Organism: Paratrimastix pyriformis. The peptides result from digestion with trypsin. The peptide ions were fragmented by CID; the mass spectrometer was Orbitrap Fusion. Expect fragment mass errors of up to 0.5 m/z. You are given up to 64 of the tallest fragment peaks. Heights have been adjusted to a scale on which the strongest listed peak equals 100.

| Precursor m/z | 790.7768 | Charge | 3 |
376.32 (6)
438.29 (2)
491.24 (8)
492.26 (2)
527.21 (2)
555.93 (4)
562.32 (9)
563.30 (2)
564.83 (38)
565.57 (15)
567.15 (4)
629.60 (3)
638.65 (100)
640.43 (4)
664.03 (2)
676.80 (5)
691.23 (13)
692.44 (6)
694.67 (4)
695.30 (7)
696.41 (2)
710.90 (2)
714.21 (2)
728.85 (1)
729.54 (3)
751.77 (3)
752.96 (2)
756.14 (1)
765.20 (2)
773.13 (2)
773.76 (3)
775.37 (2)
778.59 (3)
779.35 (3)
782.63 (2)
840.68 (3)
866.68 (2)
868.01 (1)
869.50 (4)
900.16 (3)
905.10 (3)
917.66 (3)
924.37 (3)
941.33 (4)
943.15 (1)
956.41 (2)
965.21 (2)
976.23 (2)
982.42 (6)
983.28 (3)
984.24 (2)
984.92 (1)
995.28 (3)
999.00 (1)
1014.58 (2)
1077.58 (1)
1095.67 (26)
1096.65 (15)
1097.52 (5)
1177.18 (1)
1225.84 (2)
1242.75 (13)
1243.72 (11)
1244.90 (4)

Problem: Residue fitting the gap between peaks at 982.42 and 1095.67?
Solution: The two peaks differ by 113.25; this matches leucine or isoleucine (L/I), residue mass 113.08.

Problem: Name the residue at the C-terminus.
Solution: Lysine, written K.

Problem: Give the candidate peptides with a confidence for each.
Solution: IDPNSLTQLLFPQLVEADK[TMT6plex] - 99%

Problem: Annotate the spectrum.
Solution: 376.32 = y1 | 491.24 = y2 | 492.26 = y2 M+1 | 562.32 = y3 | 563.30 = y3 M+1 | 564.83 = y8^2 | 638.65 = y9^2 | 640.43 = b6 | 691.23 = y4 | 751.77 = y11^2 | 840.68 = b15^2 | 869.50 = b8 | 905.10 = b16^2 | 982.42 = b9 | 983.28 = b9 M+1 | 1095.67 = b10 | 1096.65 = b10 M+1 | 1242.75 = b11 | 1243.72 = b11 M+1

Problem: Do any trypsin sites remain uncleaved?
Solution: No missed cleavages.

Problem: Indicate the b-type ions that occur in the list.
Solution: b6, b8, b9, b10, b11, b15 and b16.

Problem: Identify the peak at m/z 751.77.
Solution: The peak at m/z 751.77 belongs to y11^2, i.e. the last 11 residues (LLFPQLVEADK), charge 2+.

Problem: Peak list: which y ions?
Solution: y1, y2, y3, y4, y8, y9 and y11.